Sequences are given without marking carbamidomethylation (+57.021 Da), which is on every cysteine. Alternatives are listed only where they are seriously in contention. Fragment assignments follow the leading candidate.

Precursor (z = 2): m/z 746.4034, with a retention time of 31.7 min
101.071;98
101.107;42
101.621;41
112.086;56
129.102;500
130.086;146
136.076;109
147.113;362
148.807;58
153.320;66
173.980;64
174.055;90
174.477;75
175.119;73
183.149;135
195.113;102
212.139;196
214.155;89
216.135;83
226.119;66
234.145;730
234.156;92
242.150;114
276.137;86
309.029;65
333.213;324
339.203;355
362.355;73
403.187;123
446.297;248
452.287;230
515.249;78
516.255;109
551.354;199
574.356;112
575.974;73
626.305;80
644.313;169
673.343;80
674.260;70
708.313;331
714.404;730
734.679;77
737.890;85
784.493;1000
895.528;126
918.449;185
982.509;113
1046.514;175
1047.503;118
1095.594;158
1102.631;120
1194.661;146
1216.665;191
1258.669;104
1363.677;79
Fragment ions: y7 = 784.49; y2 = 234.15; precursor-CH4SO(2+) = 714.40; y1-H2O = 129.10; y1 = 147.11; int QPI = 339.20; b5 = 708.31; y3 = 333.21; y4 = 446.30; int PIQL = 452.29; int PIQLV = 551.35; b2-CH4SO = 212.14; y10 = 1216.67; b7 = 918.45; b8 = 1046.51; b5-CH4SO = 644.31; b9-CH4SO = 1095.59; b10-CH4SO = 1194.66; y1-NH3 = 130.09; y8-NH3 = 895.53; b6(2+) = 403.19; y9 = 1102.63; int IQ = 242.15; b8-CH4SO = 982.51; y5 = 574.36; b4-CH4SO = 516.26; b10 = 1258.67; immonium Q = 101.07; int IQ-CO = 214.16; b2 = 276.14; precursor-NH3(2+) = 737.89; y2-H2O = 216.14; b11(2+) = 673.34; b8-NH3(2+) = 515.25; int QP = 226.12; a1 = 101.11
Potential peptides:
#1 KM[Oxidation]NW[Trp->Kynurenin]QPIQLVSK (0.90)
Calculated mass: 1490.7915 Da
Error: +0.5 ppm
Cleavages seen: 9 of 11
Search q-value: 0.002
Observed mass: 1490.792 Da
Order not shown by the fragments: K1-M2, W4-Q5

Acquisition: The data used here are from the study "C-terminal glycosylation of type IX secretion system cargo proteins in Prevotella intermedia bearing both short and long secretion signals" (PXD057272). The sample comes from Prevotella intermedia ATCC 25611 = DSM 20706. Sample conditions: strain: ATCC 25611; medium: brain-heart infusion and tryptic soy broth with hemin, vitamin K and cysteine; time: 24 h growth. The protease here was trypsin. Mass spectrometer used: Orbitrap Fusion Lumos.